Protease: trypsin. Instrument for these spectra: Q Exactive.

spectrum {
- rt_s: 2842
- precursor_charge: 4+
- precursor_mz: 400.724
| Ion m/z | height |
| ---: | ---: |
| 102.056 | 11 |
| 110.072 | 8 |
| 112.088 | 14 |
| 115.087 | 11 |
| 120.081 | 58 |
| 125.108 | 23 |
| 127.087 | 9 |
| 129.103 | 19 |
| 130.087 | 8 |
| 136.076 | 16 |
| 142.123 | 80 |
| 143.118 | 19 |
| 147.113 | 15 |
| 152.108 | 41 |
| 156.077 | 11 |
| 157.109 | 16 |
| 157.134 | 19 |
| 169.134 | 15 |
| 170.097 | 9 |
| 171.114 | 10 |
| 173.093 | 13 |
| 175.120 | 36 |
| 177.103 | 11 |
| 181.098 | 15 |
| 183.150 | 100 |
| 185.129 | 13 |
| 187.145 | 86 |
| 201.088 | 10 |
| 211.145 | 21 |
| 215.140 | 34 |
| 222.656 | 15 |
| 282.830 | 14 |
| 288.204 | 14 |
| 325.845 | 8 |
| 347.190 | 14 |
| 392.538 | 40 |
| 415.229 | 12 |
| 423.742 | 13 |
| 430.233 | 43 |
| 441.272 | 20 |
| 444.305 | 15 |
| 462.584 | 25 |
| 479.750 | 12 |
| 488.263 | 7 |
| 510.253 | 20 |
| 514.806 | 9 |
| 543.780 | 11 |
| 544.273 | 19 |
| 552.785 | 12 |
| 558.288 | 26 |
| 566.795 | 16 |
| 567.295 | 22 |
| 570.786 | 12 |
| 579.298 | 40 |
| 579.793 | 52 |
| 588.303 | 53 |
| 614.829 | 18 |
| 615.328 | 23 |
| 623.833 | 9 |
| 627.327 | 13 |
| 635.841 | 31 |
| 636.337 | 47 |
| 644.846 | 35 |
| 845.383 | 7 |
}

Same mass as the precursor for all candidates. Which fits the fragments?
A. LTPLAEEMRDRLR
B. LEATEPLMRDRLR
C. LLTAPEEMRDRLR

Candidate A, LTPLAEEMRDRLR. Matched b and y ions per candidate: 15 for A, 6 for B and 9 for C.

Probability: 99%
Peak labels: y1 = 175.12, y2 = 288.20, y3 = 444.31, y3^2+ = 222.66, y6^2+ = 423.74, y6^3+ = 282.83, y7^2+ = 488.26, y7^3+ = 325.85, y8^2+ = 552.79, y9^2+ = 588.30, y9^3+ = 392.54, y10^2+ = 644.85, y10^3+ = 430.23, y11^3+ = 462.58, y11^4+ = 347.19, b2 = 215.14, y1-H2O = 157.11, y6-NH3^2+ = 415.23, y7-NH3^2+ = 479.75, y8-H2O^2+ = 543.78, y8-NH3^2+ = 544.27, y9-H2O^2+ = 579.30, y9-NH3^2+ = 579.79, y10-H2O^2+ = 635.84, y10-NH3^2+ = 636.34, a2 = 187.15, int. LA-CO = 157.13, int. AE-CO = 173.09, int. PL-CO = 183.15, int. LA = 185.13, int. AE = 201.09, int. PL = 211.15, imm E = 102.06, imm R-NH3 = 112.09